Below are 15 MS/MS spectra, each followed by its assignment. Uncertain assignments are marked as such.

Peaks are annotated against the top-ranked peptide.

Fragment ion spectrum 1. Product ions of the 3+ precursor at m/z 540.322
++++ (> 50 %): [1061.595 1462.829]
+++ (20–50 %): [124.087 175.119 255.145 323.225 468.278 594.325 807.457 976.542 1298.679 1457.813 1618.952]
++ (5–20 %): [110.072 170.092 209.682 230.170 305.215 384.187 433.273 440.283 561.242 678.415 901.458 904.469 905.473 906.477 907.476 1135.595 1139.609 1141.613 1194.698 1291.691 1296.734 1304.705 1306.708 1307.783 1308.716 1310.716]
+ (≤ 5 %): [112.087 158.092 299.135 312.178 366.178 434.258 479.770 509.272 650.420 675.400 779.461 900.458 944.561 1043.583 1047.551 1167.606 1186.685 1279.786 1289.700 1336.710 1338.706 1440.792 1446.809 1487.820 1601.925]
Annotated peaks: 110.07 imm H, 112.09 imm R-NH3, 158.09 y1-NH3, 175.12 y1, 305.22 whole tag, 312.18 y2, 433.27 b1, 1186.69 y7, 1194.70 b5, 1279.79 a6, 1307.78 b6, 1618.95 prec
Leading candidate: [+304.2071]-QK[+304.2071]SP[+15.9949]EIHR (tentative, 40%) or something else (tentative, 60%)

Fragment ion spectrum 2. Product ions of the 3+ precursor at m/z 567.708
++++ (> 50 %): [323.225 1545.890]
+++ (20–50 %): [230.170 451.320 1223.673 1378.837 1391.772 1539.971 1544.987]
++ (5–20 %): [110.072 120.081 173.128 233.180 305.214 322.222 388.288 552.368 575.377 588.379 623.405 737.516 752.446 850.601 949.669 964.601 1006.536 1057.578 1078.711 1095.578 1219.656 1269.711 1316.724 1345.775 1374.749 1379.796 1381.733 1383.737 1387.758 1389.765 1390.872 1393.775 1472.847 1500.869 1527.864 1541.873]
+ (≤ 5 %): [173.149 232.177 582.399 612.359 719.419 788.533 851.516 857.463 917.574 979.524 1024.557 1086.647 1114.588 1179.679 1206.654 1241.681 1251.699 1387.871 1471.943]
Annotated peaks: 305.21 whole tag, 451.32 y1, 552.37 y2, 575.38 b5++, 623.41 y3, 737.52 b1, 752.45 y4, 949.67 b3, 964.60 y6, 1078.71 b4
Leading candidate: [+304.2071]-K[+304.2071]VLEATK[+304.2071] (fair, 65%) or [+304.2071]-K[+304.2071]LVEATK[+304.2071] (speculative, 15%) or something else (speculative, 20%)

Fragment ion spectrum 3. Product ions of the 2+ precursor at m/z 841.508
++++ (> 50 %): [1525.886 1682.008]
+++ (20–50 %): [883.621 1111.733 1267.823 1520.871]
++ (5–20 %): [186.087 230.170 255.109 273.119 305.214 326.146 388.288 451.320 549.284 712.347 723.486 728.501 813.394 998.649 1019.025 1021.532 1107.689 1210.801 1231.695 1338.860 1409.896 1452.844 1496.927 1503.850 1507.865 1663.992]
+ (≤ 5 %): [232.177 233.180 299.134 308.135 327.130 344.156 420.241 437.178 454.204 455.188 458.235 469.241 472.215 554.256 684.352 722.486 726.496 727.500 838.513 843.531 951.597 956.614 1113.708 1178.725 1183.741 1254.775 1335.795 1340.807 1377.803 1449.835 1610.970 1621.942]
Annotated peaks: 186.09 b2, 255.11 b3-H2O, 273.12 b3, 305.21 whole tag, 326.15 b4-H2O, 327.13 b4-NH3, 344.16 b4, 451.32 y1, 454.20 b6-H2O, 455.19 b6-NH3, 472.22 b6, 554.26 b7-NH3, 883.62 y2, 998.65 y3, 1111.73 y4, 1210.80 y5, 1231.70 b10, 1267.82 y6, 1338.86 y7, 1409.90 y8, 1496.93 y9, 1610.97 y10, 1682.01 prec
Leading candidate: ANSAAGVLDK[+304.2071]K[+304.2071] (firm, 99%)
Modifications: a TMTpro tag on K10 and a TMTpro tag on K11; Molecular formula: C61[13C]14H130N16[15N]4O22; Order taken from the database: none

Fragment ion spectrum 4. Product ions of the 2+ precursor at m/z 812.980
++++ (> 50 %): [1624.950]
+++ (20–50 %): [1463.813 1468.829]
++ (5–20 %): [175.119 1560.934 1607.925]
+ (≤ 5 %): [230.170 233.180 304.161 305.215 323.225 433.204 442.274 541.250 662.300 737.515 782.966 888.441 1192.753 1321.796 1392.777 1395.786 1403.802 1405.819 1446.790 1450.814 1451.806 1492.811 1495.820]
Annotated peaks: 175.12 y1, 304.16 y2, 305.22 whole tag, 433.20 y3, 737.52 b1, 888.44 y7, 1192.75 b5, 1321.80 b6, 1624.95 prec
Leading candidate: [+304.2071]-K[+304.2071]VLNEEER (fair, 70%) or something else (speculative, 30%)

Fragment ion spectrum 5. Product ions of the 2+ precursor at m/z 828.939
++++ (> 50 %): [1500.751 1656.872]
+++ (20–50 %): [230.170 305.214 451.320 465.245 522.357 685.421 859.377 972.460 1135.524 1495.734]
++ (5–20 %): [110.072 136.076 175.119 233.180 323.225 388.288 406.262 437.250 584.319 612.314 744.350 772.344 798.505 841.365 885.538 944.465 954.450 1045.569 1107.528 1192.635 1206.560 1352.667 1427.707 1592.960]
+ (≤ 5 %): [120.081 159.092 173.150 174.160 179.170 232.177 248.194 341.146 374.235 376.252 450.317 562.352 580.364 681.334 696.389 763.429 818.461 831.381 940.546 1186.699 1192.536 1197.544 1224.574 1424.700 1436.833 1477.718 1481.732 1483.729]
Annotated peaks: 120.08 imm F, 136.08 imm Y, 305.21 whole tag, 437.25 a1, 451.32 y1, 465.25 b1, 522.36 y2, 584.32 a2, 612.31 b2, 685.42 y3, 744.35 a3, 772.34 b3, 798.51 y4, 831.38 a4, 841.37 b4-H2O, 859.38 b4, 885.54 y5, 944.47 a5, 954.45 b5-H2O, 972.46 b5, 1045.57 y6, 1107.53 a6, 1135.52 b6, 1192.64 y7, 1206.56 b7, 1656.87 prec
Leading candidate: [+304.2071]-C[+57.0215]FC[+57.0215]SLYAK[+304.2071] (firm, 99%)
Modifications: a TMTpro tag on the N-terminus, carbamidomethylation on C1, carbamidomethylation on C3 and a TMTpro tag on K8; Molecular formula: C62[13C]14H119N13[15N]4O19S2; Specificity: one end was not made by the enzyme; Order taken from the database: none

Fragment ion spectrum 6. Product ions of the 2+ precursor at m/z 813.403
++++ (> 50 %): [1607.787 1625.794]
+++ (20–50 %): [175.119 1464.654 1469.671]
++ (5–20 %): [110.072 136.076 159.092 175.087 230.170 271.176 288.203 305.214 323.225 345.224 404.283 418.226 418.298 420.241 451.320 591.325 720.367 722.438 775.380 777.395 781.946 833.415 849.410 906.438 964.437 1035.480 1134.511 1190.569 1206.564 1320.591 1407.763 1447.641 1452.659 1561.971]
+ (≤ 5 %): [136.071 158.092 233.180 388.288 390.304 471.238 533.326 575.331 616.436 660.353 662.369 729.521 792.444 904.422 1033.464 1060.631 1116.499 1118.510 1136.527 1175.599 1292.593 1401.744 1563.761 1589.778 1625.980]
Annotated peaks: 158.09 y1-NH3, 159.09 imm W, 175.12 y1, 271.18 y2-NH3, 288.20 y2, 305.21 whole tag, 420.24 b1, 533.33 b2, 591.33 y4, 662.37 b3, 720.37 y5, 777.40 b4, 849.41 y6, 906.44 b5, 964.44 y7, 1035.48 b6, 1118.51 b7-H2O, 1136.53 b7, 1206.56 y9, 1320.59 b8-H2O, 1625.79 prec
Leading candidate: [+304.2071]-DIEDEETW[+15.9949]IR (good, 90%)
Modifications: a TMTpro tag on the N-terminus and oxidation on W8; Molecular formula: C64[13C]7H109N15[15N]2O26; Order taken from the database: none

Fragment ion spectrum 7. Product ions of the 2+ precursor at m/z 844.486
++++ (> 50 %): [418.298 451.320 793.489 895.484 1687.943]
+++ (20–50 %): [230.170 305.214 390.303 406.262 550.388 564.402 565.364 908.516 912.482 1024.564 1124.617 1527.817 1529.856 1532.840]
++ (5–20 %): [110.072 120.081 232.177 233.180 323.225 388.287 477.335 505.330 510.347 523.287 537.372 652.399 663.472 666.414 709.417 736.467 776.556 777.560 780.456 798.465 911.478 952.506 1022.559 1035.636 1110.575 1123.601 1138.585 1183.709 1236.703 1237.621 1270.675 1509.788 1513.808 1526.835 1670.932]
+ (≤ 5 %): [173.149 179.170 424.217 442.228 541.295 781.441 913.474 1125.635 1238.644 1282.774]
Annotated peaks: 120.08 imm F, 305.21 whole tag, 390.30 a1, 418.30 b1, 451.32 y1, 537.37 a2, 550.39 y2, 565.36 b2, 666.41 b3, 736.47 y3, 780.46 b4, 793.49 y4, 895.48 b5, 908.52 y5, 952.51 b6, 1022.56 y6, 1123.60 y7, 1138.59 b7, 1270.68 y8
Leading candidate: [+304.2071]-LFTNN[+0.9840]GWVK[+304.2071] (firm, 99%)
Modifications: a TMTpro tag on the N-terminus, deamidation on N5 and a TMTpro tag on K9; Molecular formula: C67[13C]14H124N14[15N]4O20; Order taken from the database: none

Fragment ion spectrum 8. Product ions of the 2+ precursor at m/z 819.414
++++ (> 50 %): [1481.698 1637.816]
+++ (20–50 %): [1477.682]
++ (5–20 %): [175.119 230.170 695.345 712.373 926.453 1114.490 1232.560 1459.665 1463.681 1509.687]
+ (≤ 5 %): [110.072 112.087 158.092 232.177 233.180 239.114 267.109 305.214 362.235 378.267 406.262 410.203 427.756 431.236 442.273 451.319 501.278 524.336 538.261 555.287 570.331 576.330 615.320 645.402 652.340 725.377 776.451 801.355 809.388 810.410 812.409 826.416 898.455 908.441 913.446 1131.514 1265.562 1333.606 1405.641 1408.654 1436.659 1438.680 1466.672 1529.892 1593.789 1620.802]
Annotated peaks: 112.09 imm R-NH3, 158.09 y1-NH3, 175.12 y1, 305.21 whole tag, 378.27 a1, 406.26 b1, 410.20 PPSQ internal, 431.24 y4, 538.26 PPSQGA internal, 615.32 y6, 695.35 y7-NH3, 712.37 y7, 725.38 b3, 809.39 y8-NH3, 810.41 prec-H2O++, 812.41 b4, 826.42 y8, 898.46 a5, 908.44 b5-H2O, 913.45 y9, 926.45 b5, 1114.49 y10-NH3, 1131.51 y10, 1232.56 y11, 1637.82 prec
Leading candidate: [+304.2071]-TTW[+31.9898]SNPPSQGAR (good, 90%)
Modifications: a TMTpro tag on the N-terminus and dioxidation on W3; Molecular formula: C63[13C]7H109N19[15N]2O24; Order taken from the database: P7-S8, Q9-A11

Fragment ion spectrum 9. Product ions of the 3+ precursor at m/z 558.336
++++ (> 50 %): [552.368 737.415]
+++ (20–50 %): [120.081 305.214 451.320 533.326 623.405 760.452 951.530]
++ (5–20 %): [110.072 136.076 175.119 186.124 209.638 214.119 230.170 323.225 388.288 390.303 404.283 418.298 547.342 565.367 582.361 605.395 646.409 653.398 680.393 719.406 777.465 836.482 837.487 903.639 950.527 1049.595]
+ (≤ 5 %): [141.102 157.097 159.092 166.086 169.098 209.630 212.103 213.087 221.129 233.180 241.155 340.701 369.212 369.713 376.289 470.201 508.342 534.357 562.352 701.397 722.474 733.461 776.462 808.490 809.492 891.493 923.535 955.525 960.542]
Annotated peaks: 120.08 imm F, 157.10 GV internal, 186.12 VN-CO internal, 214.12 VN internal, 305.21 whole tag, 376.29 a1, 404.28 b1, 451.32 y1, 533.33 b2, 534.36 y2-H2O, 552.37 y2, 605.40 y3-H2O, 623.41 y3, 680.39 b3, 719.41 b4-H2O, 722.47 y4, 737.42 b4, 808.49 a5, 809.49 a5 iso1, 836.48 b5, 837.49 b5 iso1, 950.53 b6, 951.53 b6 iso1, 1049.60 b7
Leading candidate: [+304.2071]-VEFGVNVATK[+304.2071] via the M+1 peak (firm, 99%)
Modifications: a TMTpro tag on the N-terminus and a TMTpro tag on K10; Molecular formula: C64[13C]14H128N14[15N]4O21; Order taken from the database: none

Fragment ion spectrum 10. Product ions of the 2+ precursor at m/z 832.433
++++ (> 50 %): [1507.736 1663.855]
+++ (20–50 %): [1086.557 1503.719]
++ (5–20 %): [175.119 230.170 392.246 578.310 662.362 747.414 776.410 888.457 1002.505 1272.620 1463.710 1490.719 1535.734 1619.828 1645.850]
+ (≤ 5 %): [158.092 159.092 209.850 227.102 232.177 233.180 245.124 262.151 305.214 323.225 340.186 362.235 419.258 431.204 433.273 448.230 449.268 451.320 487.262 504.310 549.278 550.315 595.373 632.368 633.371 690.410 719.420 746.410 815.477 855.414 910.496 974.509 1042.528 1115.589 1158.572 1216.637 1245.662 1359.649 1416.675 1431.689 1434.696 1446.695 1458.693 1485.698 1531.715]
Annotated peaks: 158.09 y1-NH3, 159.09 imm W, 175.12 y1, 245.12 y2-NH3, 262.15 y2, 305.21 whole tag, 340.19 PEI internal, 392.25 b1, 431.20 y3-NH3, 448.23 y3, 449.27 b2, 549.28 y4, 550.32 a3, 578.31 b3, 662.36 y5, 776.41 b5, 888.46 y7, 974.51 a7, 1002.51 b7, 1086.56 y9, 1115.59 b8, 1216.64 b9, 1272.62 y11, 1663.86 prec
Leading candidate: [+304.2071]-SGEPTPEITWSR (firm, 99%)
Modifications: a TMTpro tag on the N-terminus; Molecular formula: C67[13C]7H115N17[15N]2O24; Specificity: one end was not made by the enzyme; Order taken from the database: P4-T5, P6-E7

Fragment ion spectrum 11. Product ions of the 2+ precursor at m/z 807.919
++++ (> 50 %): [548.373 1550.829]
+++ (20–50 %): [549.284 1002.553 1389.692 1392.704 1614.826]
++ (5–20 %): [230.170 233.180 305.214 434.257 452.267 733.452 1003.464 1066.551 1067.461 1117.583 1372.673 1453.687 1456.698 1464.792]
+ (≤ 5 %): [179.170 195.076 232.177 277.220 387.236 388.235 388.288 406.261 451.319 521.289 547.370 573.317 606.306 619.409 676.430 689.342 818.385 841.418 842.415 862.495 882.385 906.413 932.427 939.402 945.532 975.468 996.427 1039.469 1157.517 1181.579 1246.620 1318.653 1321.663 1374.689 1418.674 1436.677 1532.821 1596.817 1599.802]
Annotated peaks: 305.21 whole tag, 406.26 a1, 434.26 b1, 451.32 y1, 521.29 a2, 548.37 y2, 549.28 b2, 606.31 b3, 619.41 y3, 676.43 y4, 689.34 b4-CH4SO, 733.45 y5, 818.39 b5-CH4SO, 862.50 y6, 882.39 b5, 932.43 b7-CH4SO, 939.40 b6, 945.53 y7-CH4SO, 996.43 b7, 1002.55 y8-CH4SO, 1003.46 b8-CH4SO, 1039.47 a8, 1066.55 y8, 1067.46 b8, 1117.58 y9-CH4SO, 1181.58 y9, 1614.83 prec
Leading candidate: [+304.2071]-EN[+0.9840]GM[+15.9949]EGGAPK[+304.2071] (firm, 99%)
Modifications: a TMTpro tag on the N-terminus, deamidation on N2, oxidation on M4 and a TMTpro tag on K10; Molecular formula: C55[13C]14H113N13[15N]4O24S; Order taken from the database: none

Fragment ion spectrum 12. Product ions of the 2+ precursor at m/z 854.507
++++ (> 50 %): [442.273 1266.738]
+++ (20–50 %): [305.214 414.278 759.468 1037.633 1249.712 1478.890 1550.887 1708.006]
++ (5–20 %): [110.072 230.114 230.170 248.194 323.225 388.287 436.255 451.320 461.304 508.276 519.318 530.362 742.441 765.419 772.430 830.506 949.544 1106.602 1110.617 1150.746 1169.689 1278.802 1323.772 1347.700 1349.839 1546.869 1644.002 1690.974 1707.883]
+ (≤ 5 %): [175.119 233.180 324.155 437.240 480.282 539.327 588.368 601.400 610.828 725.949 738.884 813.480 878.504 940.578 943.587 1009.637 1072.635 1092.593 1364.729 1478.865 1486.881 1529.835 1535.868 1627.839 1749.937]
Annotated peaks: 110.07 imm H, 230.11 y2, 305.21 whole tag, 324.16 PPE internal, 414.28 a1, 437.24 PPEL internal, 442.27 b1, 508.28 PPELA internal, 530.36 PK[+304.2071] internal, 539.33 b2, 601.40 APK[+304.2071] internal, 742.44 y4-NH3, 759.47 y4, 765.42 b4, 813.48 y5-NH3, 830.51 y5, 878.50 b5, 940.58 PELAPK[+304.2071] internal, 943.59 y6, 949.54 b6, 1072.64 y7, 1169.69 y8, 1249.71 y9-NH3, 1266.74 y9, 1478.89 b8, 1708.01 prec
Leading candidate: [+304.2071]-HPPELAPK[+304.2071]PN (firm, 99%)
Modifications: a TMTpro tag on the N-terminus and a TMTpro tag on K8; Molecular formula: C66[13C]14H128N16[15N]4O20; Specificity: one end was not made by the enzyme; Order taken from the database: P7-K8, P9-N10

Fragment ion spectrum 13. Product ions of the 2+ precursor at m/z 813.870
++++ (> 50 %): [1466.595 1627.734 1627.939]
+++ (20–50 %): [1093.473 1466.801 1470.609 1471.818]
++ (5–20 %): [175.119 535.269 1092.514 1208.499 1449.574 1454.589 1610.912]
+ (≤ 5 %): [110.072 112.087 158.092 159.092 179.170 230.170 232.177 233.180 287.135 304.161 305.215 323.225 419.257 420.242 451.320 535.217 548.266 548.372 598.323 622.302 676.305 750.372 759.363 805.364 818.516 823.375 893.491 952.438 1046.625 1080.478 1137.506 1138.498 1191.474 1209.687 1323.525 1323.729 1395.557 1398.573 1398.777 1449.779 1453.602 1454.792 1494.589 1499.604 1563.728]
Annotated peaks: 112.09 imm R-NH3, 158.09 y1-NH3, 159.09 imm W, 175.12 y1, 287.14 y2-NH3, 304.16 y2, 305.22 whole tag, 419.26 b1, 676.31 y5, 805.36 prec-NH3++, 823.38 b5, 1080.48 b7, 1137.51 b8
Leading candidate: [+304.2071]-NDSSN[+0.9840]QEGWER (speculative, 20%) or [+304.2071]-N[+0.9840]DSSNQEGWER (speculative, 15%) or something else (fair, 65%)

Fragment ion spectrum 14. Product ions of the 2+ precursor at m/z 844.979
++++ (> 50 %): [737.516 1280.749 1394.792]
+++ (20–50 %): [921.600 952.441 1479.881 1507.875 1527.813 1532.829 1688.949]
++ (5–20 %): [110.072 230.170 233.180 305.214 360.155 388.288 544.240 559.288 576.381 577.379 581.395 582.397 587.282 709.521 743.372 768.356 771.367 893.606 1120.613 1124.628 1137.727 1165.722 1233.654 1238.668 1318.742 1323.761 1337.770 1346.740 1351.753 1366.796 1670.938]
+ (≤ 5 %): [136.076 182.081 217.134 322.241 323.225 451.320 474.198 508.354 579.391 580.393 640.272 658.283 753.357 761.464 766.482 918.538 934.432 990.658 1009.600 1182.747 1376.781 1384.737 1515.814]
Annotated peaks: 136.08 imm Y, 182.08 y1, 305.21 whole tag, 360.16 PFD internal, 474.20 PFDGG internal, 544.24 PSPFD internal, 587.28 PFDGGI internal, 709.52 a1, 737.52 b1, 768.36 y7, 893.61 a3, 921.60 b3, 934.43 y9-H2O, 952.44 y9, 1137.73 a5, 1165.72 b5, 1280.75 b6, 1337.77 b7, 1366.80 a8, 1376.78 b8-H2O, 1394.79 b8, 1479.88 a9, 1507.88 b9, 1688.95 prec
Leading candidate: [+304.2071]-K[+304.2071]PSPFDGGIY (firm, 99%)
Modifications: a TMTpro tag on the N-terminus and a TMTpro tag on K1; Molecular formula: C67[13C]14H123N13[15N]4O21; Specificity: one end was not made by the enzyme; Order taken from the database: P2-S3, P4-F5

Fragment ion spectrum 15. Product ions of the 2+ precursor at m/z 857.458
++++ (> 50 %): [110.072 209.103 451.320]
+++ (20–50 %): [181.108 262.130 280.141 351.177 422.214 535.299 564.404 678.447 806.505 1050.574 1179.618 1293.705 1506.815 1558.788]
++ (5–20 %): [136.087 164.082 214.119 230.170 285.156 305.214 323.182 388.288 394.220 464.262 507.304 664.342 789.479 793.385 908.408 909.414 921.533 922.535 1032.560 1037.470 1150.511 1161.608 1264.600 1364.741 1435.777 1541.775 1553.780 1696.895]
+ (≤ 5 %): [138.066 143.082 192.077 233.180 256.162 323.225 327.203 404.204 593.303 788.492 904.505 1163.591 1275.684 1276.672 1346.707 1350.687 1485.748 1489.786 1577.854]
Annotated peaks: 110.07 imm H, 143.08 AA internal, 181.11 a2, 209.10 b2, 214.12 AAA internal, 262.13 b3-H2O, 280.14 b3, 285.16 AAAA internal, 305.21 whole tag, 323.18 a4, 327.20 AAAL internal, 351.18 b4, 394.22 a5, 404.20 b5-H2O, 422.21 b5, 451.32 y1, 507.30 a6, 535.30 b6, 564.40 y2, 664.34 b7, 678.45 y3, 788.49 y4-H2O, 789.48 y4-NH3, 793.39 b8, 806.51 y4, 904.51 y5-NH3, 908.41 b9, 921.53 y5, 922.54 y5 iso1, 1032.56 y6-H2O, 1050.57 y6, 1150.51 b11, 1161.61 y7-H2O, 1179.62 y7, 1275.68 y8-NH3, 1346.71 y9-NH3
Leading candidate: HAAAALEEDQNIK[+304.2071] (firm, 99%)
Modifications: a TMTpro tag on K13; Molecular formula: C67[13C]7H121N19[15N]2O25; Order taken from the database: H1-A2

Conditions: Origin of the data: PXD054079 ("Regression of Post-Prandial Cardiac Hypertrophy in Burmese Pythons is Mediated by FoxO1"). Sample organism: Python bivittatus. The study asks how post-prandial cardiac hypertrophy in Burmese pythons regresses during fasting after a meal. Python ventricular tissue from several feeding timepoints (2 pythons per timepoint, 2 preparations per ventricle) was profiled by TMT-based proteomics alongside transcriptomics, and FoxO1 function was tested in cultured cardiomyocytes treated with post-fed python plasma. Protease: trypsin. The measurements were made on Q Exactive HF-X. These are deconvoluted peaks, so an ion of higher charge, the precursor included, can appear at its 1+ m/z.